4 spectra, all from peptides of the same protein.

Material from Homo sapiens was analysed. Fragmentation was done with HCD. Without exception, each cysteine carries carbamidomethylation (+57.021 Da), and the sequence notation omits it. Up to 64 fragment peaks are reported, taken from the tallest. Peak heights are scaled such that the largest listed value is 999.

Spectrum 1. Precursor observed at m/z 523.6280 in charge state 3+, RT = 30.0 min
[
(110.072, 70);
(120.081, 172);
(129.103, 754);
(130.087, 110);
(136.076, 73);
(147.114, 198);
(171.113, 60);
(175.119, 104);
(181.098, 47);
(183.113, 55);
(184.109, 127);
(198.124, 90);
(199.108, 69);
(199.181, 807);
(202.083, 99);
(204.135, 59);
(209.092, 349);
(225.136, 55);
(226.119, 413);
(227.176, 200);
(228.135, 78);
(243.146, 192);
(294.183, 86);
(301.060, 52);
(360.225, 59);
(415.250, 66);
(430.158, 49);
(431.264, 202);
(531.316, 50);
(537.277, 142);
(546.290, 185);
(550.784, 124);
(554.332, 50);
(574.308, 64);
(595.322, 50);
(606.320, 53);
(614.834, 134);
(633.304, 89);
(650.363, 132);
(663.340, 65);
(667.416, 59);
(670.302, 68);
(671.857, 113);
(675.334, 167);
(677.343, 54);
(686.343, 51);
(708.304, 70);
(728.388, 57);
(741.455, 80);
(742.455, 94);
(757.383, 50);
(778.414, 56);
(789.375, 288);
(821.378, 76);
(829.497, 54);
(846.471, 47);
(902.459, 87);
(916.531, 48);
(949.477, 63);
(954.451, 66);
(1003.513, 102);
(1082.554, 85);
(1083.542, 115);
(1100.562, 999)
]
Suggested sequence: IINKPTINEDANVK (99%)
Labelled peaks: y1-H2O 129.103; y1-NH3 130.087; y1 147.114; int(PT-CO) 171.113; int(PT-H2O) 181.098; int(PT) 199.108; a2 199.181; b2 227.176; int(IN) 228.135; int(NK) 243.146; y3 360.225; int(NEDA) 430.158; y4 431.264; y5 546.290; y10^2 550.784; y11-NH3^2 606.320; y11^2 614.834; y12-NH3^2 663.340; b6 667.416; int(PTINED) 670.302; y12^2 671.857; y6 675.334; y13^2 728.388; y7 789.375; y8 902.459; y9 1003.513; y10-H2O 1082.554; y10-NH3 1083.542; y10 1100.562

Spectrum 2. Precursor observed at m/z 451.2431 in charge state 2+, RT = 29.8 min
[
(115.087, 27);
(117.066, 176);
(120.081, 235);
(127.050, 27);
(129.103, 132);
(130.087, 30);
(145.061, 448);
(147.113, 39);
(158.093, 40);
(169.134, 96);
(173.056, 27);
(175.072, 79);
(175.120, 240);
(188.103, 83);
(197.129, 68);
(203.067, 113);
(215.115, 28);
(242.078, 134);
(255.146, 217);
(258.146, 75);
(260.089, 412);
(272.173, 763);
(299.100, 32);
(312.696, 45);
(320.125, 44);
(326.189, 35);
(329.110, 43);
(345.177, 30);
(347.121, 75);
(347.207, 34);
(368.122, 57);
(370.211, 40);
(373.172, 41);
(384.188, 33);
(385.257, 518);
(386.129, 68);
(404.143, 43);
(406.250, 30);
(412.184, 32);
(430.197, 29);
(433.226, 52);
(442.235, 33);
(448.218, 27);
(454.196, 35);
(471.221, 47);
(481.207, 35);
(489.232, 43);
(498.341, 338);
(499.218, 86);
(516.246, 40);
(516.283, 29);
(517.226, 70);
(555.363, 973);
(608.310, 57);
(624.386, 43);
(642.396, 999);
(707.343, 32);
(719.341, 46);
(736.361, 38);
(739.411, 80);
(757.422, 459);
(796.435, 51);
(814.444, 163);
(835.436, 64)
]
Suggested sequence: SGDSGLIPR (99%)
Labelled peaks: a2 117.066; b2-H2O 127.050; b2 145.061; y1-NH3 158.093; int(GD) 173.056; int(DS-CO) 175.072; y1 175.120; int(DS) 203.067; b3-H2O 242.078; y2-NH3 255.146; int(SGL) 258.146; b3 260.089; y2 272.173; y6-H2O^2 312.696; b4-H2O 329.110; b4 347.121; y7-H2O^2 370.211; int(DSGL) 373.172; y3 385.257; b5-H2O 386.129; b5 404.143; p-H2O^2 442.235; a6 489.232; y4 498.341; b6-H2O 499.218; b6 517.226; y5 555.363; y6-H2O 624.386; y6 642.396; y7-H2O 739.411; y7 757.422; y8-H2O 796.435; y8 814.444

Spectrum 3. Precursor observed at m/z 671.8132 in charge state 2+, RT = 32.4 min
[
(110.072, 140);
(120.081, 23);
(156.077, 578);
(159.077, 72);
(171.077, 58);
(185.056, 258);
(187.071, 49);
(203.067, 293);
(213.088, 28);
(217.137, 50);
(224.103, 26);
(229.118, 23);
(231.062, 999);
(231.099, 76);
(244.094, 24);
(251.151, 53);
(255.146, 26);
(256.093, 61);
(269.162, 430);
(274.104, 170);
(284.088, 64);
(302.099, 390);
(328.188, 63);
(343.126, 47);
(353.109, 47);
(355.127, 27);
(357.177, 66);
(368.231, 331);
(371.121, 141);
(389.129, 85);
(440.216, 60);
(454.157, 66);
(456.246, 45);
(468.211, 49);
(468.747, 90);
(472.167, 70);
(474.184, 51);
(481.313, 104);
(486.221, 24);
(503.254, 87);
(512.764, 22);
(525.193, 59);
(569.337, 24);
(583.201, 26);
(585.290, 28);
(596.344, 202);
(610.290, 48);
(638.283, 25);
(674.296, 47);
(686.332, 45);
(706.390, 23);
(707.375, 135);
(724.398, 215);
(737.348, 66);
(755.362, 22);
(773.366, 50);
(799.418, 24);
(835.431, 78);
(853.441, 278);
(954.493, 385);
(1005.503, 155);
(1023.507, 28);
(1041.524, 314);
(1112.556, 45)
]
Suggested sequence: DDASTEQDIVLH (99%)
Labelled peaks: H immonium 110.072; y1 156.077; int(AS) 159.077; int(DA) 187.071; a2 203.067; int(TE-H2O) 213.088; int(DI) 229.118; b2 231.062; int(TE) 231.099; int(QD) 244.094; y2-H2O 251.151; y2 269.162; a3 274.104; b3-H2O 284.088; b3 302.099; int(DIV) 328.188; int(QDI) 357.177; y3 368.231; b4-H2O 371.121; b4 389.129; int(QDIV) 456.246; y8-H2O^2 468.747; b5-H2O 472.167; int(TEQD) 474.184; y4 481.313; int(EQDI) 486.221; y5 596.344; y6-H2O 706.390; y6-NH3 707.375; y6 724.398; y7-H2O 835.431; y7 853.441; y8 954.493; y9-H2O 1023.507; y9 1041.524; y10 1112.556

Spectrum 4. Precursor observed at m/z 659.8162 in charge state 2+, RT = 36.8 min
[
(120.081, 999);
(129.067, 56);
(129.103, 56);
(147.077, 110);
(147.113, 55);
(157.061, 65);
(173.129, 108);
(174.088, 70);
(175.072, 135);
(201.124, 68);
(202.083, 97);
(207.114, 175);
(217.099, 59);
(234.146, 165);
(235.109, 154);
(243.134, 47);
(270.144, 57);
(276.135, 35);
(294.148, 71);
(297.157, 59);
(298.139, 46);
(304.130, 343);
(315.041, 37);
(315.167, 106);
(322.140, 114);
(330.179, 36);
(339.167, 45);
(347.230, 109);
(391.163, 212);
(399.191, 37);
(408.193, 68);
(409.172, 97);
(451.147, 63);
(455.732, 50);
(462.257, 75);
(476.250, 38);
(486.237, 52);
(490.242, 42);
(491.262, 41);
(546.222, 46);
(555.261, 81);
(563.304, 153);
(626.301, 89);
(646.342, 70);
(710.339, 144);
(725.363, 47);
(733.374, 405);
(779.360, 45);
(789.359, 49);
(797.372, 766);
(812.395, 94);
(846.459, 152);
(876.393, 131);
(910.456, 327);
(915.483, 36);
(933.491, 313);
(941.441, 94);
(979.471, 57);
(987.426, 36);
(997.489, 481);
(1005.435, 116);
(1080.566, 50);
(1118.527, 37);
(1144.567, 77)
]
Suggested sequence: SSFSLSM(+15.99)TDLSK (99%)
Labelled peaks: F immonium 120.081; y1-H2O 129.103; a2 147.077; y1 147.113; b2-H2O 157.061; int(SL-CO) 173.129; b2 175.072; int(SL) 201.124; int(SF-CO) 207.114; int(SF-H2O) 217.099; y2 234.146; int(SF) 235.109; a3 294.148; b3-H2O 304.130; b3 322.140; y3 347.230; b4-H2O 391.163; y7^2 399.191; b4 409.172; int(SM(+15.99)TD) 451.147; y8^2 455.732; y4 462.257; y9-H2O^2 490.242; y5 563.304; y6-CH4SO 646.342; y6 710.339; y7-CH4SO 733.374; y7-H2O 779.360; y7 797.372; y8-CH4SO 846.459; y8 910.456; y9-CH4SO 933.491; y9-H2O 979.471; y9 997.489; y10-CH4SO 1080.566; y10 1144.567

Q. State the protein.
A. Kinesin-like protein KIF16B (KIF16B, Q96L93).

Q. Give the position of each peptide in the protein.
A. SGDSGLIPR (116-124), IINKPTINEDANVK (358-371), DDASTEQDIVLH (483-494), SSFSLSMTDLSK (570-581).

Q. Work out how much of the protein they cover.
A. Sequence coverage: 47/1317 residues, 4%.